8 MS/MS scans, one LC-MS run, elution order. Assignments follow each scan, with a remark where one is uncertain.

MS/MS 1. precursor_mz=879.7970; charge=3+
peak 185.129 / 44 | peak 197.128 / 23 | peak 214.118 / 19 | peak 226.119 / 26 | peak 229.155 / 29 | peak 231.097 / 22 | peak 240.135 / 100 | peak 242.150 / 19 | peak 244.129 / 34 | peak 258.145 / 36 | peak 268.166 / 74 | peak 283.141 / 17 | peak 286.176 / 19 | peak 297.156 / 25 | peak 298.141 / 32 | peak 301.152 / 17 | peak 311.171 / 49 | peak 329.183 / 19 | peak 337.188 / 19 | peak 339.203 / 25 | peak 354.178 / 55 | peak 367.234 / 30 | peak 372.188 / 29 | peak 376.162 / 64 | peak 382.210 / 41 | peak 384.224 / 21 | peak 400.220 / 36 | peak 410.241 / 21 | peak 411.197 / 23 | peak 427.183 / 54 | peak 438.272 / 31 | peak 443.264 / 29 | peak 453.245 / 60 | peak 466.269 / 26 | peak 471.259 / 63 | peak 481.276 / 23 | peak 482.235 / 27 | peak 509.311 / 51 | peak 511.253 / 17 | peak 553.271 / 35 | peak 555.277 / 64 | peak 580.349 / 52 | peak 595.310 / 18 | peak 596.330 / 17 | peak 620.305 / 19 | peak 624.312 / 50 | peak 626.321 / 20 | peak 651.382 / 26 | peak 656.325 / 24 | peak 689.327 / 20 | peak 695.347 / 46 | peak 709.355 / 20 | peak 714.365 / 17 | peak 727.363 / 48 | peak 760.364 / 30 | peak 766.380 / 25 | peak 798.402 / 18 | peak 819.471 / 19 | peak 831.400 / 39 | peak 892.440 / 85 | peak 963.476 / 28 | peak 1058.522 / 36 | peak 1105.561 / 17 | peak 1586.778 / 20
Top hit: GVTAAAPVAVAAAPAAGGGAAAAPAEEKTAF at M+1
Assignment confidence: 0.90
Other contenders: n/a
Backbone bonds with an ion: 10 of 30
Peak assignments:
  240.135 b3-H2O
  892.440 y8
  268.166 APV internal
  555.277 PAEEK internal
  471.259 b6
  453.245 b6-H2O
  354.178 PAAGG internal
  427.183 PAEE internal
  509.311 PVAVAA internal
  311.171 b4-H2O
  382.210 b5-H2O
  400.220 b5
  258.145 b3
  553.271 y11 2+
  244.129 TAA internal
  298.141 PAE internal
  438.272 PVAVA internal
  367.234 PVAV internal
  443.264 a6
  963.476 y9
  482.235 y9 2+
  226.119 TAA-H2O internal
  466.269 y4
  297.156 PAAG internal
  339.203 AAPV internal
  656.325 PAEEKT internal
  411.197 PAAGGG internal
  1586.778 y18
  242.150 AVA internal
  214.118 AAA internal
  329.183 b4
  819.471 b10-H2O
  595.310 y5
  1105.561 y11

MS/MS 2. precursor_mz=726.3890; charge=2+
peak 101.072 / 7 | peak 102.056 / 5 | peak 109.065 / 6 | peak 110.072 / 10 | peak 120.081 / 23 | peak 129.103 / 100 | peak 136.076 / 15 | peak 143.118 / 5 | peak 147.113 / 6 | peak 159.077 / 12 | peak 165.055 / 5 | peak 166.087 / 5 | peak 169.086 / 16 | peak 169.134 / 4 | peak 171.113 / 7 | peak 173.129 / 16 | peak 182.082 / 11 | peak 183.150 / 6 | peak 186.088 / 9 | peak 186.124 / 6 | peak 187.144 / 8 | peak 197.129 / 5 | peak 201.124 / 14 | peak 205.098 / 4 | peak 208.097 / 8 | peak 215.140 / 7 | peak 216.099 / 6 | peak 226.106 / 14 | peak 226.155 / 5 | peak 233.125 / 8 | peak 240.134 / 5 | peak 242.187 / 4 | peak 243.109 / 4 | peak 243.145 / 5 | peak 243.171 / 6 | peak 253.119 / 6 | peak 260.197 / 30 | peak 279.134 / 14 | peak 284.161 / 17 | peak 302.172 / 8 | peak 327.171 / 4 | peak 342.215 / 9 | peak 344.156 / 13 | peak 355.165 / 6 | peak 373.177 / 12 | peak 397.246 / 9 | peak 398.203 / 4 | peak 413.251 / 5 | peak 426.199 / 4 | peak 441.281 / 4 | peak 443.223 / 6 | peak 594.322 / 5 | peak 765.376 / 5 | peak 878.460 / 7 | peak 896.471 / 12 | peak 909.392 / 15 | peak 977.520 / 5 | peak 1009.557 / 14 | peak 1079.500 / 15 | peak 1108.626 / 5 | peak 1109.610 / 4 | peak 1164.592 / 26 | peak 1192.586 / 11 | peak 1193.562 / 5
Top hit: TGGQVISEDLGIKL with a sodium ion in place of a proton (+21.982 Da) (unlocalised)
Assignment confidence: 0.90
Other contenders: n/a
Peak assignments:
  260.197 y2
  1164.592 a12
  909.392 b9
  1079.500 b11
  1009.557 y9
  344.156 b4
  896.471 y8
  159.077 b2
  1192.586 b12
  101.072 Q immonium
  878.460 y8-H2O
  243.171 y2-NH3
  216.099 b3
  443.223 b5
  1108.626 y10
  426.199 b5-NH3
  242.187 y2-H2O
  243.109 GGQ internal

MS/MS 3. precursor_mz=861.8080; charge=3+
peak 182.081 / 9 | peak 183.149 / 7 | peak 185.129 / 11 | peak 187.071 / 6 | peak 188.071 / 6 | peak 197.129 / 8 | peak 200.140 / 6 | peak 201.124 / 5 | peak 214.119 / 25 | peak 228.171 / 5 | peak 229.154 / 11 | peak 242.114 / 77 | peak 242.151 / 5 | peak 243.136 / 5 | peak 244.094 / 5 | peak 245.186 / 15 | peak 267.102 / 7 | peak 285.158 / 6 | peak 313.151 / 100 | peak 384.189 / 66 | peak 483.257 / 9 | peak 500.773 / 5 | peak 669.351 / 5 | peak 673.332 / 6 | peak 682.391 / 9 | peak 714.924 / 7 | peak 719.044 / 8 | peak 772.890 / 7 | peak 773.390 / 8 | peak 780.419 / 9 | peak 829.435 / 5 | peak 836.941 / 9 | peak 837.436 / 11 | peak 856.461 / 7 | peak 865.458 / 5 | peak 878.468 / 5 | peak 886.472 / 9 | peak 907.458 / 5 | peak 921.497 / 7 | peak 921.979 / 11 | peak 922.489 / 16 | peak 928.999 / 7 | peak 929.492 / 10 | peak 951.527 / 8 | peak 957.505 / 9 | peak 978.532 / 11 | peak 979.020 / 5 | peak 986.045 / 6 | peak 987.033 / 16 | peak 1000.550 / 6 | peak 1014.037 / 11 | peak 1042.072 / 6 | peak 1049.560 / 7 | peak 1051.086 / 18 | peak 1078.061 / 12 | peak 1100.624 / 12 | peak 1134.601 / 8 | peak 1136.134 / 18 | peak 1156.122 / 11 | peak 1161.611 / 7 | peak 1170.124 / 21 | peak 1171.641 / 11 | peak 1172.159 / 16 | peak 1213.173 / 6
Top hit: (fo)-NVAAVKAPGFGDRRKAMLEDIAIL
Assignment confidence: 0.40
Other contenders: n/a
Peak assignments:
  313.151 b3
  242.114 b2
  384.189 b4
  214.119 a2
  1170.124 b22 2+
  1051.086 y19 2+
  1136.134 y21 2+
  987.033 y18 2+
  245.186 y2
  1078.061 b20 2+
  1100.624 y20 2+
  978.532 y18-NH3 2+
  185.129 IA internal
  682.391 b7
  483.257 b5
  951.527 y17 2+
  1134.601 b21 2+
  1161.611 b22-NH3 2+
  714.924 y12 2+
  285.158 a3
  200.140 KA internal
  1042.072 y19-H2O 2+
  228.171 VK internal
  243.136 LE internal
  242.151 VAA internal

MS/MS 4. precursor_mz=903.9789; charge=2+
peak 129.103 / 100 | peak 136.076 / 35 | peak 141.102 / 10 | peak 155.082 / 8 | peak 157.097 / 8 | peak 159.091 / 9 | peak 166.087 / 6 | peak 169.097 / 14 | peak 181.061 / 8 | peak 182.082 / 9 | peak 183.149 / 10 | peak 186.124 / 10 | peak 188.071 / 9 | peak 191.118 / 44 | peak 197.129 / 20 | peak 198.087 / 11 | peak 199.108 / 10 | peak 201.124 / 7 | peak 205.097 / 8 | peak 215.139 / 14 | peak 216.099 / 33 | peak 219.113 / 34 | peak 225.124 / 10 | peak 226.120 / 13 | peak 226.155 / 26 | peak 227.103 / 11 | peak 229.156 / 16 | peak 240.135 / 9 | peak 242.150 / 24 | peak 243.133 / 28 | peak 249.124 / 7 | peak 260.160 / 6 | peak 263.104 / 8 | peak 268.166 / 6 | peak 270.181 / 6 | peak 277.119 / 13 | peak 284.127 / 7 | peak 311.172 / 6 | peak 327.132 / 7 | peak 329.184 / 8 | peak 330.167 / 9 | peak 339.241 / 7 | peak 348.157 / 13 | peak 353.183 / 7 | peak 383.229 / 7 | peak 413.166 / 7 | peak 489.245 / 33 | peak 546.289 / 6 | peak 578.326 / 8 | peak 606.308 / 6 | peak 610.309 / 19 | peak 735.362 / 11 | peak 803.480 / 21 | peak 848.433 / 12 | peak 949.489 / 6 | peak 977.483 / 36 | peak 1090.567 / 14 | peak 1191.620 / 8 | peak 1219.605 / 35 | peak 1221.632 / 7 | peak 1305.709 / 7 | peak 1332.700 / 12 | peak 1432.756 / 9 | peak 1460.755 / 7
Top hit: (fo)-RHGVQELEIELQSQL
Assignment confidence: 0.70
Other contenders: n/a
Peak assignments:
  977.483 b8
  1219.605 b10
  489.245 b8 2+
  243.133 y2-NH3
  242.150 y2-H2O
  610.309 b10 2+
  1090.567 b9
  1332.700 b11
  848.433 b7
  735.362 b6
  1432.756 a12
  330.167 y3-NH3
  329.184 y3-H2O
  1191.620 a10
  1460.755 b12
  949.489 a8
  606.308 b5
  260.160 y2

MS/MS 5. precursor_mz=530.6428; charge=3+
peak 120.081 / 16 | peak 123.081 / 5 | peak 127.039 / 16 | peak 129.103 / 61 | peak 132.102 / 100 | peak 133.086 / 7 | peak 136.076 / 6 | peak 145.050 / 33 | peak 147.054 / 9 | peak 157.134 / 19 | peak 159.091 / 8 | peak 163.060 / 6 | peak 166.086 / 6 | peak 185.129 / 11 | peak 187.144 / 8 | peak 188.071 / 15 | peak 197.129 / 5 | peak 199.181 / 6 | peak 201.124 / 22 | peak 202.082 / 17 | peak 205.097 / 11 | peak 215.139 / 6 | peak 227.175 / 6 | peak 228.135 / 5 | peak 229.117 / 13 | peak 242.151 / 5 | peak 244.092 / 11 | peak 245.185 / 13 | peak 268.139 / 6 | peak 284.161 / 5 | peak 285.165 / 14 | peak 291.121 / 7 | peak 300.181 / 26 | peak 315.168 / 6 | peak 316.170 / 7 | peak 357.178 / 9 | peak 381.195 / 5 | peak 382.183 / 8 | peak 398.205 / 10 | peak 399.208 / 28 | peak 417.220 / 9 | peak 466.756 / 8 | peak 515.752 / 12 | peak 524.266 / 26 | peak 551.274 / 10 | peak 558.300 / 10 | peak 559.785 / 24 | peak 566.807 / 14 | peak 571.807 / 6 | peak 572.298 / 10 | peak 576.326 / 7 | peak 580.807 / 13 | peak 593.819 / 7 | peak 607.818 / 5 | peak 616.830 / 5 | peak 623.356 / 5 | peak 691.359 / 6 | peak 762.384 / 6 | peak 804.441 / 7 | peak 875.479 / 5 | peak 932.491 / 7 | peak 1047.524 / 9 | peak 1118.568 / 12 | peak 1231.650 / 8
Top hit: QRYKDLQDIIAIL at M+1
Assignment confidence: 0.99
Other contenders: n/a
Backbone bonds with an ion: 9 of 12
Peak assignments:
  132.102 y1
  524.266 b8 2+
  285.165 b2
  245.185 y2
  580.807 b9 2+
  515.752 b8-NH3 2+
  572.298 b9-NH3 2+
  1047.524 b8
  357.178 DLQ internal
  466.756 b7 2+
  932.491 b7
  804.441 b6
  576.326 b4
  571.807 b9-H2O 2+
  136.076 Y immonium
  227.175 y2-H2O
  268.139 b2-NH3
  691.359 b5

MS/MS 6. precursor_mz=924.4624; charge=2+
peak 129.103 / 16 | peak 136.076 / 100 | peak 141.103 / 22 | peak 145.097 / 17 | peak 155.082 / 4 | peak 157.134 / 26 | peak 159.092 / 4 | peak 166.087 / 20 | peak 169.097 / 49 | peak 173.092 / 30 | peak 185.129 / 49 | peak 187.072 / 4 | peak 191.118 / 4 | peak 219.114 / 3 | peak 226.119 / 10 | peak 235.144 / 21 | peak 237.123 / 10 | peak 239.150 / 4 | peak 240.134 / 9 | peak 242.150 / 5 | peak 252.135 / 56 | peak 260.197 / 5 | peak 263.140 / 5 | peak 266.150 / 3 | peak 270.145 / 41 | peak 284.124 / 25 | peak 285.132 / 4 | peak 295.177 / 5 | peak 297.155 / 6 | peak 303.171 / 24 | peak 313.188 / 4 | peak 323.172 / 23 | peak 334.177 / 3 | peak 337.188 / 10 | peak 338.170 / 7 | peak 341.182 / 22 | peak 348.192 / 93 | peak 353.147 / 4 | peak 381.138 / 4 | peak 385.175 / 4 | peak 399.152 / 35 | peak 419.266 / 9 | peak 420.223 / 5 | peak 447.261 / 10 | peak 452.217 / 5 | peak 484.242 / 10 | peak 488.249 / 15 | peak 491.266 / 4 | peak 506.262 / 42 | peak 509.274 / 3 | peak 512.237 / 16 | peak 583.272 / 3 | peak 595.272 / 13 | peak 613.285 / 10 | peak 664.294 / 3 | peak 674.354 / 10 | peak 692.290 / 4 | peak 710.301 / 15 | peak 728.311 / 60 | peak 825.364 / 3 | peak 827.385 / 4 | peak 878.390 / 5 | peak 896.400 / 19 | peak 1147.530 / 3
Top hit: AIYVPADDLTDPAPATAF
Assignment confidence: 0.90
Other contenders: n/a
Backbone bonds with an ion: 8 of 17
Peak assignments:
  136.076 Y immonium
  348.192 b3
  252.135 PAT-H2O internal
  185.129 b2
  506.262 y5
  270.145 PAT internal
  399.152 PADD internal
  157.134 a2
  284.124 PAD internal
  341.182 APAT internal
  166.087 y1
  512.237 PADDL internal
  488.249 y5-H2O
  613.285 PADDLT internal
  237.123 y2
  337.188 PAPA internal
  674.354 y7
  447.261 b4
  419.266 a4
  240.134 APA internal
  338.170 y3
  385.175 TDPA internal
  266.150 PAP internal
  509.274 PAPATA internal
  219.114 y2-H2O

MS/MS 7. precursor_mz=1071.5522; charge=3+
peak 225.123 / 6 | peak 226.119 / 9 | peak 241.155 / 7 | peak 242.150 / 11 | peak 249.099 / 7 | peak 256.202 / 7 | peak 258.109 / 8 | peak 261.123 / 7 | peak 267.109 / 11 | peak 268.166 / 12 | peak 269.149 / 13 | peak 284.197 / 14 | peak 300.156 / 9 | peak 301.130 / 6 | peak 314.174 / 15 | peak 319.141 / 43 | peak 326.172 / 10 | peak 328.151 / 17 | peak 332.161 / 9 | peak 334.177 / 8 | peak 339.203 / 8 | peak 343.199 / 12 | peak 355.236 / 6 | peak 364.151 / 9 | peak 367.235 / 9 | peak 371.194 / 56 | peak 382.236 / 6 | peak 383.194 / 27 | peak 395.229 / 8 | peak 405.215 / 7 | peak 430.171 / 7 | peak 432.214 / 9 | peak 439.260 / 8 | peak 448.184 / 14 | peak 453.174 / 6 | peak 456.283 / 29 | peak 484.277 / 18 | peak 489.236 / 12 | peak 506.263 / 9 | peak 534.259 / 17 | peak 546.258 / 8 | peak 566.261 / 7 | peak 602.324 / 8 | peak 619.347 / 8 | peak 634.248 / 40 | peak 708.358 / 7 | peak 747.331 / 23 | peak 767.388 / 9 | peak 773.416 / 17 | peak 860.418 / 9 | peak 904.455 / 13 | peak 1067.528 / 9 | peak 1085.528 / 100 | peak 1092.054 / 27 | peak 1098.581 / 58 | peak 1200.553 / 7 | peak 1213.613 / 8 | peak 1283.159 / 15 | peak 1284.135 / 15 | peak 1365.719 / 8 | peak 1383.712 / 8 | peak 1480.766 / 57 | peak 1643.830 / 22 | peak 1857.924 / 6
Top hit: AELGIYPAVDPLDSTSRILDPQIIGEEHY at M+1
Assignment confidence: 0.90
Other contenders: n/a
Backbone bonds with an ion: 13 of 28
Peak assignments:
  1085.528 y9
  371.194 b4
  319.141 y2
  634.248 y5
  456.283 a5
  383.194 PAVD internal
  1092.054 y19 2+
  747.331 y6
  484.277 b5
  534.259 y9-H2O 2+
  314.174 b3
  1283.159 y23 2+
  284.197 LGI internal
  448.184 y3
  343.199 a4
  268.166 PAV internal
  242.150 QI internal
  267.109 EH internal
  326.172 DPL internal
  332.161 YPA internal
  1067.528 y9-H2O
  226.119 PQ internal
  300.156 ELG internal
  860.418 y7
  334.177 GIY internal
  339.203 PQI internal
  439.260 ILDP internal
  1200.553 y10
  430.171 y3-H2O
  249.099 EH-H2O internal
  261.123 YP internal
  453.174 GEEH internal
  1857.924 y16
  355.236 QII internal
  301.130 y2-H2O

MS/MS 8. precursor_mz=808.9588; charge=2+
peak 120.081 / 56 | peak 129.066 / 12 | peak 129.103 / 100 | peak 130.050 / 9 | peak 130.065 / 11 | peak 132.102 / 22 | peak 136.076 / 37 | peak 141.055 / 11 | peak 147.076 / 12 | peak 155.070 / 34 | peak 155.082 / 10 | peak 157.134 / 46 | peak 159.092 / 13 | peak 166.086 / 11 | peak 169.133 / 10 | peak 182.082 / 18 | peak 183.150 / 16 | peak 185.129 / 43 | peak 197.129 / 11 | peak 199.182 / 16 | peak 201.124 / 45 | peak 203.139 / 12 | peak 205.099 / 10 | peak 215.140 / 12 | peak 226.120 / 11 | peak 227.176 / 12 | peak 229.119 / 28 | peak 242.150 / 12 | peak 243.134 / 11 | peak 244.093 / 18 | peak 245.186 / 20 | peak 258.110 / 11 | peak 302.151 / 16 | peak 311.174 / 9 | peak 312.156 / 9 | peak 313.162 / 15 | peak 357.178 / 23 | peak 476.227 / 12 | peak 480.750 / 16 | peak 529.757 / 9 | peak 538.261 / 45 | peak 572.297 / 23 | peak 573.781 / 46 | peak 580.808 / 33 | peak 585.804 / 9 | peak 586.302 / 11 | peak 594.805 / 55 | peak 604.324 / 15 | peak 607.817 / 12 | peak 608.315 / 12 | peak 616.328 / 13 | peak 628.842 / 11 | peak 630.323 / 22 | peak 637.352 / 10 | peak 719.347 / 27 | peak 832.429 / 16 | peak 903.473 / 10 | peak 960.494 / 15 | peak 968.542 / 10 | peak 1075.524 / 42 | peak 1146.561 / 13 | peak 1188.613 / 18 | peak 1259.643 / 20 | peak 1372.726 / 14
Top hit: (fo)-QRYKDLQDIIAIL
Assignment confidence: 0.60
Other contenders: (fo)-QRYKDLQDIAIIL (confidence 0.25)
Peak assignments (first sequence):
  594.805 b9 2+
  538.261 b8 2+
  1075.524 b8
  136.076 Y immonium
  719.347 b5
  357.178 DLQ internal
  132.102 y1
  245.186 y2
  1188.613 b9
  832.429 b6
  480.750 b7 2+
  960.494 b7
  313.162 b2
  604.324 b4
  1372.726 b11
  227.176 y2-H2O
  476.227 b3
  129.066 a1
  586.302 b9-H2O 2+ M+1
  529.757 b8-NH3 2+
  585.804 b9-H2O 2+

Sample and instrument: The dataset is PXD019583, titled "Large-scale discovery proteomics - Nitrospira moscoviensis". Source organism: Nitrospira moscoviensis. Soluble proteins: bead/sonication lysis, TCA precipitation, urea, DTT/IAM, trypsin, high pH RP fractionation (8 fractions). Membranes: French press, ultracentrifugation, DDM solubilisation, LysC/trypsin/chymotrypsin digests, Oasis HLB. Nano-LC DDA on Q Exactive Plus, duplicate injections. The sample: strain: M-1; genome: NZ_CP011801.1; material: cells; medium: NOB mineral salts medium with nitrite; setting: membrane bioreactor, steady state; extract: membrane protein fraction (DDM solubilised). enzyme=chymotrypsin.